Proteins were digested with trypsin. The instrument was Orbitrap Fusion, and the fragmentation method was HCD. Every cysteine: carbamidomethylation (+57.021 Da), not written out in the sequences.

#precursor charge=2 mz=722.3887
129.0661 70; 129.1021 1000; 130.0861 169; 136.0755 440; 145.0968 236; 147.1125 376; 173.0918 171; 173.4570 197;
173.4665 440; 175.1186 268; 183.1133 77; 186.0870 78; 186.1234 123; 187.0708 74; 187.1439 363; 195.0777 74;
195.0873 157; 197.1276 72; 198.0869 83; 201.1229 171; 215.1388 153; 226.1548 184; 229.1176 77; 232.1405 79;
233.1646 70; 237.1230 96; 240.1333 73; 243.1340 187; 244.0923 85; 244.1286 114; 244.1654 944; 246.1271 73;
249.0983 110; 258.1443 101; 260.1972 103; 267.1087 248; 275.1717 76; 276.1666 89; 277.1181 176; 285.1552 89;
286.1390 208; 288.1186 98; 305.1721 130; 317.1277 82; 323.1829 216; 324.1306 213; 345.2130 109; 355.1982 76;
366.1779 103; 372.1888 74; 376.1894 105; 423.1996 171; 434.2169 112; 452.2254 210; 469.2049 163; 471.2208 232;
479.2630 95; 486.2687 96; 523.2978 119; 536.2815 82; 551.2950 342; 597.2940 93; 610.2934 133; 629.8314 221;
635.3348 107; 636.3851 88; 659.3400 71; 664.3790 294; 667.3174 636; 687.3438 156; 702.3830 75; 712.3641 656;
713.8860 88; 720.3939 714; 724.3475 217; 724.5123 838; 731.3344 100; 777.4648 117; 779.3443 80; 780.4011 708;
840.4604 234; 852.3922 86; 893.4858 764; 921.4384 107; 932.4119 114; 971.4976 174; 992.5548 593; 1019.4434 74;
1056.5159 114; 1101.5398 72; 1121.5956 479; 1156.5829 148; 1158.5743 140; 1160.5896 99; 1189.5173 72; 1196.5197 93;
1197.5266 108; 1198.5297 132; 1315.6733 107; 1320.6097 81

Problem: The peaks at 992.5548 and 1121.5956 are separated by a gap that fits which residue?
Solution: The difference is 129.0408, which corresponds to glutamate (E), residue mass 129.0426.

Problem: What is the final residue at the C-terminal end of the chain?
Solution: R = arginine.

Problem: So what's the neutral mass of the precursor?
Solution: (m/z − 1.00728) × 2 = 1442.763 Da.

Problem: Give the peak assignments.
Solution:
175.12 y1
232.14 y2
610.29 y6
667.32 y7
780.40 y8
893.49 y9
992.55 y10
1121.60 y11
629.83 y12^2+
1315.67 y13
186.12 b2
323.18 b3
452.23 b4
551.30 b5
664.38 b6
777.46 b7
635.33 b13^2+
305.17 b3-H2O
434.22 b4-H2O
523.30 a5
636.39 a6
285.16 int(IGGG)
324.13 int(GHE)
366.18 int(HEV)
423.20 int(GHEV)
479.26 int(HEVI)
136.08 imm. Y

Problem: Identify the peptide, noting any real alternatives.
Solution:
#1 KGHEVIIGGGTYGR (prob. 99%)